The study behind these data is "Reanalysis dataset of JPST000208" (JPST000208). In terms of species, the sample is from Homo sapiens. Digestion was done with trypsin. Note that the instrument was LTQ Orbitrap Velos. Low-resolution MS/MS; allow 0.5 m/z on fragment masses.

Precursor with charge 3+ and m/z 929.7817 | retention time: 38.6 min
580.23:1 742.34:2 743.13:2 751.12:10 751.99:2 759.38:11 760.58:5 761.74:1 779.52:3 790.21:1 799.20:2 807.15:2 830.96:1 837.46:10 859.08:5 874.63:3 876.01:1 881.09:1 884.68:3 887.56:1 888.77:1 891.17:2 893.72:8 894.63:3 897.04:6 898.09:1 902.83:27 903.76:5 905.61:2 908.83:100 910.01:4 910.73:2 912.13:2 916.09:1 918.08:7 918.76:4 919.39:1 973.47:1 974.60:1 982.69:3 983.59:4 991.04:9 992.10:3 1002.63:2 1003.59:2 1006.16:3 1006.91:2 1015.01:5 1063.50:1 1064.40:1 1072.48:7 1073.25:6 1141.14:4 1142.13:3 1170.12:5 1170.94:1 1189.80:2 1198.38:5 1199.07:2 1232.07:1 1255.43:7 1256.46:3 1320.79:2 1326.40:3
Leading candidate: M(ox)MNGGHYTYSENRVEKDGLILTSR
P(correct): 65%
Not ruled out: MM(ox)NGGHYTYSENRVEKDGLILTSR, probability 35%
Source protein: Parkinson disease protein 7 (PARK7, Q99497); Protein positions: 133-156; Taxon: Homo sapiens
Annotated peaks for the first candidate:
ion	m/z
y13++	751.12
y7	759.38
y7 13C	760.58
y22+++	837.46
y15++	859.08
y8	874.63
y17++	991.04
b17++	1015.01
y18++	1072.48
y19++	1141.14
y21++	1198.38